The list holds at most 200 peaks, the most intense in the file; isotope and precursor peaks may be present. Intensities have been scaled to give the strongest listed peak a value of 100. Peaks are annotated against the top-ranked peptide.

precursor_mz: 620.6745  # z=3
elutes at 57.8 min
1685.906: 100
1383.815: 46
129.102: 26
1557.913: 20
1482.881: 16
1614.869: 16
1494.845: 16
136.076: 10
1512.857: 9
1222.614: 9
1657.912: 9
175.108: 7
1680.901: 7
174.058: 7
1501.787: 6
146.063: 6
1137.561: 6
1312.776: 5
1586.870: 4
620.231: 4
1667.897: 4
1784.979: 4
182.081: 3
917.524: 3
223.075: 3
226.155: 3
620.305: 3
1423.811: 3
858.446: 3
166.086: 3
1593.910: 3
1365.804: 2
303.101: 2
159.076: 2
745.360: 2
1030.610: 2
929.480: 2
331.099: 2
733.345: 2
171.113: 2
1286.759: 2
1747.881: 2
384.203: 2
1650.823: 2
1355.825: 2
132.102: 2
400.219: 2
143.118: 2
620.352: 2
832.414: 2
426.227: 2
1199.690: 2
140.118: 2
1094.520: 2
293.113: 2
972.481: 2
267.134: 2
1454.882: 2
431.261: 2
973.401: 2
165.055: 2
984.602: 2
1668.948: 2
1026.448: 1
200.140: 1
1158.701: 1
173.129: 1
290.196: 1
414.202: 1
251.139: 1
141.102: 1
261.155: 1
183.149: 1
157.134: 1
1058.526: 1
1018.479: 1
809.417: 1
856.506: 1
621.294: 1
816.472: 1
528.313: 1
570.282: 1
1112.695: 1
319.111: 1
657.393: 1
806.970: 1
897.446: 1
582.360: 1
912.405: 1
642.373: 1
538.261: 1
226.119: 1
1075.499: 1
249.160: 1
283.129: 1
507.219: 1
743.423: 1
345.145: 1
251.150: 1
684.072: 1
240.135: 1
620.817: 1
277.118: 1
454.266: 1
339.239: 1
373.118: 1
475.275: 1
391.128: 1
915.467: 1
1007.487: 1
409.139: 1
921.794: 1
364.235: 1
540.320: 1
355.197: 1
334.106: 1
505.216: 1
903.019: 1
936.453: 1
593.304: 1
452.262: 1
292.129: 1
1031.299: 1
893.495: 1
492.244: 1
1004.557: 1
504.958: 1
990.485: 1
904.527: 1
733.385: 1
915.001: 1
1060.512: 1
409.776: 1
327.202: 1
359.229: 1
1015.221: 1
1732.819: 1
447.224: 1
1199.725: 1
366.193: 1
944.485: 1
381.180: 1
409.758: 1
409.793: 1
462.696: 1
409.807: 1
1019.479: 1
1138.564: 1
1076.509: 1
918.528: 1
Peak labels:
175.108 y2
359.229 y4
816.472 y8
917.524 y9
1030.610 y10
1158.701 y11
1557.913 y15
174.058 b1
303.101 b2
1501.787 b13
1614.869 b14
1685.906 b15
1784.979 b16
1355.825 y13-H2O
1668.948 y16-H2O
1667.897 b15-H2O
146.063 a1
1586.870 a14
1657.912 a15
143.118 int(AV-CO)
159.076 int(TG)
171.113 int(AV)
400.219 int(PSSK)
431.261 int(SSKK)
528.313 int(PSSKK)
918.528 y9 isotope
Hits:
1) [+42.0106]-MEPSSKKLTGRLMLAVG [0.99]
PTMs: acetylation on the N-terminus
Formula: C80H142N22O24S2
Error: +0.4 ppm
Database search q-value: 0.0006
Protein: Solute carrier family 2, facilitated glucose transporter member 1 (SLC2A1, P11166)
Protein positions: 1-17

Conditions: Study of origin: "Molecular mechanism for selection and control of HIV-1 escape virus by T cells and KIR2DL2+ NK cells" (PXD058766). Species listed for the study: Homo sapiens and Human immunodeficiency virus 1. The sample: strain: CD4.221-C*12:02; material: B lymphoblastoid cells; treatment: HIV-1 NL4-3 PolV472A infection; genotype: virus Pol V472A mutant; time: 3 days post infection; extract: HLA class I peptides (W6/32 immunoprecipitation); fraction: even fraction pool. Keep in mind that nobody digested this sample with a protease before measuring it. MS instrument: Q Exactive HF.